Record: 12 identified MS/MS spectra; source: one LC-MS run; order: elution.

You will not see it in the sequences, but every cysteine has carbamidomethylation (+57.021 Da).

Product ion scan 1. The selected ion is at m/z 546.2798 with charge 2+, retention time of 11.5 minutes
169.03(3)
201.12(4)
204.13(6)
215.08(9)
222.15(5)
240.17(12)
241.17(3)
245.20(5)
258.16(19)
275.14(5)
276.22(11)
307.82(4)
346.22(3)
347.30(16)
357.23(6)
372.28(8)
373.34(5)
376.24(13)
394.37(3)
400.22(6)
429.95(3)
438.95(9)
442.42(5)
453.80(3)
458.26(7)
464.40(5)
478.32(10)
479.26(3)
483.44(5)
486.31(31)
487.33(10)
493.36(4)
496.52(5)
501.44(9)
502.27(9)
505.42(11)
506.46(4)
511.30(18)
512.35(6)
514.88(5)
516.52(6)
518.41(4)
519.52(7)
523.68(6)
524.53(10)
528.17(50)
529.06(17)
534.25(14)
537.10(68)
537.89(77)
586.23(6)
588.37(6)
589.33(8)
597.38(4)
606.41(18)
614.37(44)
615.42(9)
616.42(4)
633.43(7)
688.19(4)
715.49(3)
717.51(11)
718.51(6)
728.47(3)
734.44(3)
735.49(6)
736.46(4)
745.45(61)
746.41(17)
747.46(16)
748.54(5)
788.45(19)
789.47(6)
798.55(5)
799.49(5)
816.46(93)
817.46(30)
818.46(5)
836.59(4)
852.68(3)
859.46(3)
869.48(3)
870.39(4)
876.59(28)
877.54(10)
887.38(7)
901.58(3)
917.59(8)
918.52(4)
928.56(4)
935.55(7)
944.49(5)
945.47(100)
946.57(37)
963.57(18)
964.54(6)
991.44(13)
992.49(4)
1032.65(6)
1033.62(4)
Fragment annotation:
- 276.22: y2 +EK
- 347.30: y3 +A
- 478.32: y4 +M
- 606.41: y5 +Q
- 935.55: y8 +VTE
- 357.23: b3 +RVT
- 486.31: b4 +E
- 614.37: b5 +Q
- 745.45: b6 +M
- 816.46: b7 +A
- 945.47: b8 +E
- 258.16: y2-H2O
- 588.37: y5-H2O
- 589.33: y5-NH3
- 597.38: b5-NH3
- 728.47: b6-NH3
- 928.56: b8-NH3
- 788.45: a7
- 917.59: y8-H2O or a8
- 537.10: parent-H2O^2
- 479.26: y4+i
- 487.33: b4+i
- 615.42: b5+i
- 746.41: b6+i
- 817.46: b7+i
- 946.57: b8+i
Top candidate: RVTEQMAEK
Confidence in the match: confident, 99%
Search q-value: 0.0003

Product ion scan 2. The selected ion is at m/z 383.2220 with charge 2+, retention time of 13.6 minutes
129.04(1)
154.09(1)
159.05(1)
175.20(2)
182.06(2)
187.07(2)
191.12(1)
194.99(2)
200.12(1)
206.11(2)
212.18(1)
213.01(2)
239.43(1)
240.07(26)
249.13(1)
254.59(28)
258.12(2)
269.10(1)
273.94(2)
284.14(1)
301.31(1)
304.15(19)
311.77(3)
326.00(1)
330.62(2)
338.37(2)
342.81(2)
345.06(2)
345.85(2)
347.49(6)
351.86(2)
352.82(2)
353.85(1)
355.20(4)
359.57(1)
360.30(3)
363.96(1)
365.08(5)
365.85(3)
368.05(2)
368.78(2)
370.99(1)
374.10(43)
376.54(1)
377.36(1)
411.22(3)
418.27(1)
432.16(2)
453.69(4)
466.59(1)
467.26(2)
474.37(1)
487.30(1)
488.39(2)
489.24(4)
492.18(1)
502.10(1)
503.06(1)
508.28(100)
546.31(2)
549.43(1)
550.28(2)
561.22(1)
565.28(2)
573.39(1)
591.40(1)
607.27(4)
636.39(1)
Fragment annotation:
- 175.20: y1 +R
- 411.22: y3 +HV
- 508.28: y4 +P
- 254.59: y4^2
- 607.27: y5 +V
- 304.15: y5^2
- 355.20: b4
- 240.07: b3-H2O
- 374.10: parent-H2O^2
Top candidate: ASVPHVR
Confidence in the match: confident, 99%
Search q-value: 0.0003

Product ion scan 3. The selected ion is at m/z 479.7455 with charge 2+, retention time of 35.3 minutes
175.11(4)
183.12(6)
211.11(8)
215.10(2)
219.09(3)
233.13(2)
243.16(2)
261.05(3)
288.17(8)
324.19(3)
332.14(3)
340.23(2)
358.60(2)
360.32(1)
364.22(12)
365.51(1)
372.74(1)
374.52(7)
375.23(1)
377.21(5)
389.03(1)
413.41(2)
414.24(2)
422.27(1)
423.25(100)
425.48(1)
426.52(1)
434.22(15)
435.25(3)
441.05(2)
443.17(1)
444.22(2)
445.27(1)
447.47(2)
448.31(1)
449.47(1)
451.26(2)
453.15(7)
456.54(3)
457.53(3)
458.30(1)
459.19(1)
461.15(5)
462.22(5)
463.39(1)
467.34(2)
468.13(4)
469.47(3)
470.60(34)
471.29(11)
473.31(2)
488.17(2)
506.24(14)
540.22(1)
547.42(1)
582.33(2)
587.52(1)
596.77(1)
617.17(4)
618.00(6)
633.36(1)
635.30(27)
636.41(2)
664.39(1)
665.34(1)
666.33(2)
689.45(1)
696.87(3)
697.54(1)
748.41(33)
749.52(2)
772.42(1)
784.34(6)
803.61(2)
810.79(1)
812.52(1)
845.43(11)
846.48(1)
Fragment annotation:
- 175.11: y1 +R
- 377.21: y3 +SD
- 506.24: y4 +E
- 635.30: y5 +E
- 748.41: y6 +I
- 845.43: y7 +P
- 423.25: y7^2
- 211.11: b2 +LP
- 324.19: b3 +I
- 453.15: b4 +E
- 582.33: b5 +E
- 784.34: b7 +SD
- 488.17: y4-H2O
- 617.17: y5-H2O
- 183.12: a2
- 470.60: parent-H2O^2
- 636.41: y5+i
- 749.52: y6+i
- 846.48: y7+i
Top candidate: LPIEESDR
Confidence in the match: confident, 99%
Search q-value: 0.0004

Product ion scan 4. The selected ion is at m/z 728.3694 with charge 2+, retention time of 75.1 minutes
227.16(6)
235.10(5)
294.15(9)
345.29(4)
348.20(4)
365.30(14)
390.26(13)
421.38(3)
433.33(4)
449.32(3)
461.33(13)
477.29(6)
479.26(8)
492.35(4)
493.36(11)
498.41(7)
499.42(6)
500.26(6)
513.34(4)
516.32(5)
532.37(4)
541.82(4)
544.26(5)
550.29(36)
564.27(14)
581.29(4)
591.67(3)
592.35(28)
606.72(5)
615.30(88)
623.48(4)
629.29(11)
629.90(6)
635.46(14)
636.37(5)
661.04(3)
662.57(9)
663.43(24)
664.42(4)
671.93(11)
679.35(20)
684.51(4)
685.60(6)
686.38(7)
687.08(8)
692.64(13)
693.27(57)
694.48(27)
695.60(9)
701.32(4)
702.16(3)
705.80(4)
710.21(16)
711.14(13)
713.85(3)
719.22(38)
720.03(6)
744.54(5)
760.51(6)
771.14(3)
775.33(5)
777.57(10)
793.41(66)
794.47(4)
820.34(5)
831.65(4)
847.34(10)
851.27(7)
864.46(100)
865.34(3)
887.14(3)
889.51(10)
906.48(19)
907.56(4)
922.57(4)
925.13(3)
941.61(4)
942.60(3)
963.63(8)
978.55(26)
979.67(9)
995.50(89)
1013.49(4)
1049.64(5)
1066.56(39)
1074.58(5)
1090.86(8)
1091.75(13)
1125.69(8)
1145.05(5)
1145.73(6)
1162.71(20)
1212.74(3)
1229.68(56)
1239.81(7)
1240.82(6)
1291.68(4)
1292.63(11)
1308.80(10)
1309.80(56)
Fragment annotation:
- 294.15: y2 +FK
- 365.30: y3 +A
- 493.36: y4 +Q
- 550.29: y5 +G
- 679.35: y6 +E
- 793.41: y7 +N
- 864.46: y8 +A
- 995.50: y9 +M
- 1066.56: y10 +A
- 1229.68: y11 +Y
- 615.30: y11^2
- 671.93: y12^2 +L
- 227.16: b2 +IL
- 390.26: b3 +Y
- 461.33: b4 +A
- 592.35: b5 +M
- 663.43: b6 +A
- 777.57: b7 +N
- 906.48: b8 +E
- 963.63: b9 +G
- 1162.71: b11 +QA
- 1309.80: b12 +F
- 348.20: y3-NH3
- 532.37: y5-H2O
- 775.33: y7-H2O
- 847.34: y8-NH3
- 978.55: y9-NH3
- 889.51: b8-NH3
- 1074.58: b10-NH3
- 1291.68: b12-H2O
- 1292.63: b12-NH3
- 433.33: a4
- 564.27: a5
- 719.22: parent-H2O^2
- 664.42: b6+i
- 794.47: y7+i
- 865.34: y8+i
- 907.56: b8+i
- 979.67: y9-NH3+i
Top candidate: ILYAMANEGQAFK
Confidence in the match: confident, 99%
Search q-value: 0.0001

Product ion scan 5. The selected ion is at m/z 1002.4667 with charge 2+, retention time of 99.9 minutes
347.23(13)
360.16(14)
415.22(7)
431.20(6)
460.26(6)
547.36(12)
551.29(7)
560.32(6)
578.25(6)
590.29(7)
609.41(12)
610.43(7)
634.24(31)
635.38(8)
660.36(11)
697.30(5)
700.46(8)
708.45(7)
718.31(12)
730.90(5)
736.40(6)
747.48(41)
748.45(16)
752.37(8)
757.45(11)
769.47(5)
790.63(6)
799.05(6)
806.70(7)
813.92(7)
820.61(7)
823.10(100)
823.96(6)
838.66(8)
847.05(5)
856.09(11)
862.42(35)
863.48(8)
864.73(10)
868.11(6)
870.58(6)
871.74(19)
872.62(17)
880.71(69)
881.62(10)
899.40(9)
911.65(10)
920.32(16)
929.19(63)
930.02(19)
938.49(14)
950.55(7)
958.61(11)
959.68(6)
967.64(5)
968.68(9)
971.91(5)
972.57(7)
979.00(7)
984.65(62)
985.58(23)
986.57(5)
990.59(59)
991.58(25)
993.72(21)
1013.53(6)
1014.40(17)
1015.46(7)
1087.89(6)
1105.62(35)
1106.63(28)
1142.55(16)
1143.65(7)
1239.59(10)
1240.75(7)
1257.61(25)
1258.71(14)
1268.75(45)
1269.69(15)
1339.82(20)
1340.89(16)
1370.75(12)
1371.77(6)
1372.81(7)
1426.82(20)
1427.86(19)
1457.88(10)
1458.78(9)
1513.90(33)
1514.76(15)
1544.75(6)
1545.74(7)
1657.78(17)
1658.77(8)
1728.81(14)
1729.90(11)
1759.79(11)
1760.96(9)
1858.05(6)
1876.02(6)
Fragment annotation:
- 347.23: y3 +AEK
- 460.26: y4 +L
- 547.36: y5 +S
- 634.24: y6 +S
- 747.48: y7 +L
- 862.42: y8 +D
- 990.59: y9 +K
- 1105.62: y10 +D
- 1268.75: y11 +Y
- 1339.82: y12 +A
- 1426.82: y13 +S
- 1513.90: y14 +S
- 757.45: y14^2
- 823.10: y15^2 +M
- 1759.79: y16 +D
- 880.71: y16^2
- 929.19: y17^2 +P
- 360.16: b3 +FPD
- 578.25: b5 +MS
- 736.40: b7 +SA
- 899.40: b8 +Y
- 1014.40: b9 +D
- 1142.55: b10 +K
- 1257.61: b11 +D
- 1370.75: b12 +L
- 1457.88: b13 +S
- 1544.75: b14 +S
- 1657.78: b15 +L
- 1728.81: b16 +A
- 1858.05: b17 +E
- 972.57: y9-H2O
- 560.32: b5-H2O
- 718.31: b7-H2O
- 1239.59: b11-H2O
- 708.45: a7
- 993.72: parent-H2O^2
- 635.38: y6+i
- 748.45: y7+i
- 863.48: y8+i
- 991.58: y9+i
- 1015.46: b9+i
- 1106.63: y10+i
- 1143.65: b10+i
- 1240.75: b11-H2O+i
- 1258.71: b11+i
- 1269.69: y11+i
- 1340.89: y12+i
- 1371.77: b12+i
- 1427.86: y13+i
- 1458.78: b13+i
- 1514.76: y14+i
- 1658.77: b15+i
- 1729.90: b16+i
- 1760.96: y16+i
Top candidate: FPDMSSAYDKDLSSLAEK
Confidence in the match: confident, 99%
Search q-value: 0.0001

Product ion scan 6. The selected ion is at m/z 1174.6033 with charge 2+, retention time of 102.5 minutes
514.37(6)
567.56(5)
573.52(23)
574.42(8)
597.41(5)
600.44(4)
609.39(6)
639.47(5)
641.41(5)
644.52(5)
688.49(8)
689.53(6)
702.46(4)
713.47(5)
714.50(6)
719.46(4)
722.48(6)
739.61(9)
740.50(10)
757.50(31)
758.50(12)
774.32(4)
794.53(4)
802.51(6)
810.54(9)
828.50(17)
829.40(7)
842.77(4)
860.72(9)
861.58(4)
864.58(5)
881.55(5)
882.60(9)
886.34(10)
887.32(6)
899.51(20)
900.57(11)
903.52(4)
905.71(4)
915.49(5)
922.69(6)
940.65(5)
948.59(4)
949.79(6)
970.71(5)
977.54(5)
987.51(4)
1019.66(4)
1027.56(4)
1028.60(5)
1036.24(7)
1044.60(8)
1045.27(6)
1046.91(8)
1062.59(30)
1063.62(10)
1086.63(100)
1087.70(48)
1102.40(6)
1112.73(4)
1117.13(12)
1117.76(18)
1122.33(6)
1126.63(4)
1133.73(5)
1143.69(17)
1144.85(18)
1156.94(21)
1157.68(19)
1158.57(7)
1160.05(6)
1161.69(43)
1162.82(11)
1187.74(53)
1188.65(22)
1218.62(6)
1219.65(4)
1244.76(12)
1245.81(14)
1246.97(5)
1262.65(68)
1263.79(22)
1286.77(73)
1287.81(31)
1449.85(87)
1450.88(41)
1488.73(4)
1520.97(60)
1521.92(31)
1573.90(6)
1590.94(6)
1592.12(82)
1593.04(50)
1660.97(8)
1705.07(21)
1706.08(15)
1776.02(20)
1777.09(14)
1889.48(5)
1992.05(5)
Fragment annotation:
- 573.52: y5
- 688.49: y6 +D
- 860.72: y8 +TA
- 1086.63: y10 +PE
- 1187.74: y11 +T
- 1286.77: y12 +V
- 1449.85: y13 +Y
- 1520.97: y14 +A
- 1592.12: y15 +A
- 1705.07: y16 +I
- 1776.02: y17 +A
- 1117.13: y22^2
- 757.50: b8
- 828.50: b9 +A
- 899.51: b10 +A
- 1062.59: b11 +Y
- 1161.69: b12 +V
- 1262.65: b13 +T
- 1488.73: b15 +PE
- 1660.97: b17 +TA
- 1573.90: y15-H2O
- 739.61: b8-H2O
- 740.50: b8-NH3
- 810.54: b9-H2O
- 881.55: b10-H2O
- 882.60: b10-NH3
- 1044.60: b11-H2O
- 1143.69: b12-H2O
- 1244.76: b13-H2O
- 1245.81: b13-NH3
- 1133.73: a12
- 574.42: y5+i
- 758.50: b8+i
- 829.40: b9+i
- 861.58: y8+i
- 900.57: b10+i
- 1063.62: b11+i
- 1087.70: y10+i
- 1162.82: b12+i
- 1188.65: y11+i
- 1246.97: b13-NH3+i
- 1263.79: b13+i
- 1287.81: y12+i
- 1450.88: y13+i
- 1521.92: y14+i
- 1593.04: y15+i
- 1706.08: y16+i
- 1777.09: y17+i
Top candidate: DKGGNTAIAAYVTPETADIEALK
Confidence in the match: confident, 99%
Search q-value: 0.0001

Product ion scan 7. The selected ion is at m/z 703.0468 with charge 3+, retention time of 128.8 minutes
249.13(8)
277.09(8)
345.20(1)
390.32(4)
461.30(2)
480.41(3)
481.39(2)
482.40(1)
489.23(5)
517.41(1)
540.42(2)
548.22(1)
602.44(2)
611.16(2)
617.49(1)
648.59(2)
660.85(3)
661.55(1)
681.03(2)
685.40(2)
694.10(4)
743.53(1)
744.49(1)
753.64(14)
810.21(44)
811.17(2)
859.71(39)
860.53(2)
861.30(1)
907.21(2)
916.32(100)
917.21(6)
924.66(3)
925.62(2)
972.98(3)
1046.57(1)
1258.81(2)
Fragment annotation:
- 660.85: y11^2
- 753.64: y13^2 +NA
- 810.21: y14^2 +I
- 540.42: y14^3
- 859.71: y15^2 +V
- 916.32: y16^2 +L
- 611.16: y16^3
- 277.09: b2 +YL
- 390.32: b3 +L
- 489.23: b4 +V
- 602.44: b5 +I
- 249.13: a2
- 461.30: a4
Top candidate: YLLVINASNIDKDLAWMK
Confidence in the match: fairly confident, 90%
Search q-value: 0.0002

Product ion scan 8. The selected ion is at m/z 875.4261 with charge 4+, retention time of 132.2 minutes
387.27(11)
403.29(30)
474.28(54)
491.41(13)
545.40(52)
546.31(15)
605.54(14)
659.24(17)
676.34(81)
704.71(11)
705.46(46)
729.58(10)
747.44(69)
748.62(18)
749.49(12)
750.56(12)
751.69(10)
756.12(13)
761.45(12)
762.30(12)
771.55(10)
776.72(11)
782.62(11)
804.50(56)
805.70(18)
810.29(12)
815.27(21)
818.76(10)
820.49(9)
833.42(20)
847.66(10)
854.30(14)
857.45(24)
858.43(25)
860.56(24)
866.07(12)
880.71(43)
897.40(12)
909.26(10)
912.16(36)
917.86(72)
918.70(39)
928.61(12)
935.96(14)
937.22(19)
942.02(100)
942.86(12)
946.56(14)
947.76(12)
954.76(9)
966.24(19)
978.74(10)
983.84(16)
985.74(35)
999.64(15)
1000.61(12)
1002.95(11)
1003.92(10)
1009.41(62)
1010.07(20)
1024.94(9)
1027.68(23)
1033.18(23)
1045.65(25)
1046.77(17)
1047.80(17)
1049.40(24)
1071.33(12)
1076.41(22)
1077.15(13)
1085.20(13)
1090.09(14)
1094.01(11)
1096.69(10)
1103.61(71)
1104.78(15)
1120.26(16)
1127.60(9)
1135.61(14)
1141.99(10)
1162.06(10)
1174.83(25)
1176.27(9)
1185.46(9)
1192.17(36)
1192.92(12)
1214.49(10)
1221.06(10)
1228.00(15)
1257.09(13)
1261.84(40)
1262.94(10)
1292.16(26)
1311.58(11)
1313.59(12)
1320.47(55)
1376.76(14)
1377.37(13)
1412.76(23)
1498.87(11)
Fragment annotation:
- 403.29: y4
- 474.28: y5 +A
- 545.40: y6 +A
- 676.34: y7 +M
- 747.44: y8 +A
- 860.56: y9 +L
- 1045.65: y11 +QG
- 1257.09: y25^2
- 1135.61: b23^2
- 1192.17: b24^2 +I
- 1320.47: b27^2 +AQG
- 729.58: b8 or y22^3
- 1376.76: b28^2 or y28-H2O^2
- 546.31: y6+i
- 748.62: y8+i
- 1046.77: y11+i
Top candidate: IVSALTSGEGADLVCEMSGHPSAIAQGLAMAANGGR
Confidence in the match: fairly confident, 90%
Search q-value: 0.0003

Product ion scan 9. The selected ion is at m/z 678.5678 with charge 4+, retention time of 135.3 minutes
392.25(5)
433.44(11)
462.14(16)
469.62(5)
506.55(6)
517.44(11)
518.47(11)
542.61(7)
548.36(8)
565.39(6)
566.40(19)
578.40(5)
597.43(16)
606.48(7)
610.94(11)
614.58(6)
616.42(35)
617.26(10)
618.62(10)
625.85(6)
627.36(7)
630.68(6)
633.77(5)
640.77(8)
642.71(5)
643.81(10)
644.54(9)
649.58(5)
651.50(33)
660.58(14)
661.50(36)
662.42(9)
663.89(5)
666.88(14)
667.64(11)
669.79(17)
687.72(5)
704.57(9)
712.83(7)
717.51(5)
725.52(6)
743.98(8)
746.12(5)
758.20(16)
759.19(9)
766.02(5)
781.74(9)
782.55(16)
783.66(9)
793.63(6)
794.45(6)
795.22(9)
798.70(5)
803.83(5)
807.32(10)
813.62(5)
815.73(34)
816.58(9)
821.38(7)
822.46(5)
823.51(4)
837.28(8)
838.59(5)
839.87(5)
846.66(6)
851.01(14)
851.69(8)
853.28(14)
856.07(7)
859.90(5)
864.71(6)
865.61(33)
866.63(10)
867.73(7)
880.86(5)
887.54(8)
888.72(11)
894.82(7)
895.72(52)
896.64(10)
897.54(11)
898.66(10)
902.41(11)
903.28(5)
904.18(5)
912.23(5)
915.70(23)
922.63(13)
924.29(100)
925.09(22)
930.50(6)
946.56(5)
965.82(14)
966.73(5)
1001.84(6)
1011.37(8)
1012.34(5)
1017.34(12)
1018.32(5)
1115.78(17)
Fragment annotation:
- 651.50: y5
- 782.55: y6 +M
- 897.54: y7 +D
- 758.20: y12^2
- 815.73: y13^2 +D
- 895.72: y14^2 +C
- 924.29: y15^2 +G
- 616.42: y15^3
- 1017.34: y16^2 +W
- 566.40: b5
- 865.61: b7 +LW
- 433.44: b7^2
- 922.63: b8 +G
- 462.14: b8^2
- 794.45: b13^2
- 851.01: b14^2 +L
- 965.82: b16^2 +ND
- 518.47: y4-H2O
- 661.50: b6-H2O
- 662.42: b6-H2O+i
- 783.66: y6+i
- 866.63: b7+i
Top candidate: HVISELWGCDFDKLNDMDFIEK
Confidence in the match: confident, 99%
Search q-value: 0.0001

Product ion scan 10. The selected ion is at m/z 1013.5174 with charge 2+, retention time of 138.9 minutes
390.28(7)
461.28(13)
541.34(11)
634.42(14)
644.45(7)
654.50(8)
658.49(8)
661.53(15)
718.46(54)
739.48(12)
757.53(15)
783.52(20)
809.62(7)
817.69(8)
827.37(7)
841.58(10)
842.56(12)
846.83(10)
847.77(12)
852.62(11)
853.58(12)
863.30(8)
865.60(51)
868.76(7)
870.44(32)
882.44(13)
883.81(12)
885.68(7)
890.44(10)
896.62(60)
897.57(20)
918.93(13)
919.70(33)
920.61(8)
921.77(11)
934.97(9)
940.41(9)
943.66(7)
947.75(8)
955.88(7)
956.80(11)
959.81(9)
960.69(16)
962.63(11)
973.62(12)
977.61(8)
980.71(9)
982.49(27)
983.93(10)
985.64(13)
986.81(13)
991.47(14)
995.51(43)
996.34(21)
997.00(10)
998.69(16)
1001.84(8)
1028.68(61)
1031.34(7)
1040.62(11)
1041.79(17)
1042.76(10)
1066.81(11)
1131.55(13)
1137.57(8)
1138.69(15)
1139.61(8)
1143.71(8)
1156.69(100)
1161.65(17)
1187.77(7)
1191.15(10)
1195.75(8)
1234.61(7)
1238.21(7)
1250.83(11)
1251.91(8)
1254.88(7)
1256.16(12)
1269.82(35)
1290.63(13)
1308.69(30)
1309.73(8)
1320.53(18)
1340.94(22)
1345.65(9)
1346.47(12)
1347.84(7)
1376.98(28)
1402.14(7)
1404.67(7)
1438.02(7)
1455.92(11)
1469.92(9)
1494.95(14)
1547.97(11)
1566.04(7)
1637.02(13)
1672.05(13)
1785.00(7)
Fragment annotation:
- 390.28: y3 +TNR
- 461.28: y4 +A
- 661.53: y6 +SL
- 718.46: y7 +G
- 865.60: y8 +F
- 1028.68: y9 +Y
- 1156.69: y10 +Q
- 1269.82: y11 +I
- 1340.94: y12 +A
- 1455.92: y13 +D
- 1672.05: y15 +DT
- 1785.00: y16 +I
- 757.53: b7
- 870.44: b8 +I
- 998.69: b9 +Q
- 1161.65: b10 +Y
- 1308.69: b11 +F
- 1566.04: b14 +GSL
- 1637.02: b15 +A
- 644.45: y6-NH3
- 1138.69: y10-H2O
- 739.48: b7-H2O
- 852.62: b8-H2O
- 853.58: b8-NH3
- 980.71: b9-H2O
- 1143.71: b10-H2O
- 1347.84: b12-H2O
- 1547.97: b14-H2O
- 658.49: a6
- 842.56: a8
- 1309.73: b11+i
Top candidate: LQIDTDAIQYFGSLATNR
Confidence in the match: confident, 99%
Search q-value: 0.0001

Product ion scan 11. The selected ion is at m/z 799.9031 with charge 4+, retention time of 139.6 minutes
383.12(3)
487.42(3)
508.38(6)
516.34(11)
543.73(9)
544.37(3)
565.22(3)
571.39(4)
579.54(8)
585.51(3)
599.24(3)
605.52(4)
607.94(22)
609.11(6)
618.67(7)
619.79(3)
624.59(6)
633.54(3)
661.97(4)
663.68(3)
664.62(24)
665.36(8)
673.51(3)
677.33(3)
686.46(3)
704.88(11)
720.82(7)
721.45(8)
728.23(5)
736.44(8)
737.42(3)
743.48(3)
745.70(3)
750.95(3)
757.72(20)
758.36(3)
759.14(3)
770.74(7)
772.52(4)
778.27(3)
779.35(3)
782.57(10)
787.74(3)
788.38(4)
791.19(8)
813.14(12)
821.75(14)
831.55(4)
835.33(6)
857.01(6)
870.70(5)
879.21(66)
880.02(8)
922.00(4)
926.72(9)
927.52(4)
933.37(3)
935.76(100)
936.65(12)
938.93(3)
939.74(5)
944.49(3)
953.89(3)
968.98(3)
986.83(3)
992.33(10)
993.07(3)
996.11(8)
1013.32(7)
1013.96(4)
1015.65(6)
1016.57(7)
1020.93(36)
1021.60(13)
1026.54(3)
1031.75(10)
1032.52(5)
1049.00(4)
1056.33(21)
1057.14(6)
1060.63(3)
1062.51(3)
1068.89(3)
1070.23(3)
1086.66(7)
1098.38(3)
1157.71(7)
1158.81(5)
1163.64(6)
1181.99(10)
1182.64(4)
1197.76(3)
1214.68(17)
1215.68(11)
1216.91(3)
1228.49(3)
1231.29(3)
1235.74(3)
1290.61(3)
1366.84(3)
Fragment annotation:
- 736.44: y6
- 835.33: y7 +V
- 757.72: y13^2
- 821.75: y14^2 +Q
- 879.21: y15^2 +D
- 935.76: y16^2 +L
- 992.33: y17^2 +I
- 1020.93: y18^2 +G
- 1056.33: y19^2 +A
- 383.12: b4
- 743.48: b7 +SCI
- 944.49: b9 +SN
- 1015.65: b10 +A
- 1086.66: b11 +A
- 543.73: b11^2
- 1157.71: b12 +A
- 1214.68: b13 +G
- 607.94: b13^2
- 664.62: b14^2 +I
- 1181.99: b23^2
- 737.42: y6+i
- 1158.81: b12+i
- 1215.68: b13+i
Top candidate: VLGISCISNAAAGILDQPLSHDEVMEVTEK
Confidence in the match: confident, 99%
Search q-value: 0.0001

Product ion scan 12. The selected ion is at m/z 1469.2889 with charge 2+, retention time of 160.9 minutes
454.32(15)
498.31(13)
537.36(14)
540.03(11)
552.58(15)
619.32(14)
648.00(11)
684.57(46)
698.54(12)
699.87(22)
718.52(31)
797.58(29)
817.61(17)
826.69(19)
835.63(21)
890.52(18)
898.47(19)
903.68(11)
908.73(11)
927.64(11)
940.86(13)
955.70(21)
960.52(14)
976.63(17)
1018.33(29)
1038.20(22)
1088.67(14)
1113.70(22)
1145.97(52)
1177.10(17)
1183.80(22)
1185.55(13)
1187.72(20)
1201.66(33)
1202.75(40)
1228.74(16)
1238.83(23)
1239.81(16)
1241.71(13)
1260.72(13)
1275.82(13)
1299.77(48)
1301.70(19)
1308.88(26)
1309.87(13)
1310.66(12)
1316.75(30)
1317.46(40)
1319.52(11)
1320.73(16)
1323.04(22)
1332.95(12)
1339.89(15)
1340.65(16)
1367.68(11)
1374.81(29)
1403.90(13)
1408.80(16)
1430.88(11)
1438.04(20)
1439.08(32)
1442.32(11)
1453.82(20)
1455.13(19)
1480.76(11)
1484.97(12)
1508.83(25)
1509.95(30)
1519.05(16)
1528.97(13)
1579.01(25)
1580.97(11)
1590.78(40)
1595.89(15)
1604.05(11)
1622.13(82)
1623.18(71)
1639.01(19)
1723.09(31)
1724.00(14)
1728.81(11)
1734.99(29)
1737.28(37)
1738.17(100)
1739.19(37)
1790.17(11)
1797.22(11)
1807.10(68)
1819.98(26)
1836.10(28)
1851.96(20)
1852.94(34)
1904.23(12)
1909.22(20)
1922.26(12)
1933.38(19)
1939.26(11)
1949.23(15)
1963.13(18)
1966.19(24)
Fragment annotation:
- 619.32: y5
- 1201.66: y11
- 1316.75: y12 +D
- 1185.55: y22^2
- 498.31: b4
- 684.57: b6 +AD
- 1323.04: b12
- 1438.04: b13 +D
- 1622.13: b15 +LA
- 1737.28: b16 +D
- 1183.80: y11-H2O
- 1299.77: y12-NH3
- 552.58: b5-NH3
- 1604.05: b15-H2O
- 826.69: a8
- 955.70: a9
- 1623.18: b15+i
Top candidate: IRDIADAVELLIDLADPIGDSLETIEK
Confidence in the match: fairly confident, 90%
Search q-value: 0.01

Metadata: The sample is from Bacillus subtilis subsp. subtilis str. 168. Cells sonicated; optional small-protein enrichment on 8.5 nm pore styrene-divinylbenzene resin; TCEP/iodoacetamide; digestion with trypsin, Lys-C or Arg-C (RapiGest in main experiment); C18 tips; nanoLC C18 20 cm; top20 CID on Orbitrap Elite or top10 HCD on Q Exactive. Experimental condition: strain: 168 trp+; material: cells; extract: trypsin digest; method: LTQ Orbitrap Elite, CID. Cleaved with trypsin. How were the ions fragmented? By CID. Expect fragment mass errors of up to 0.5 m/z.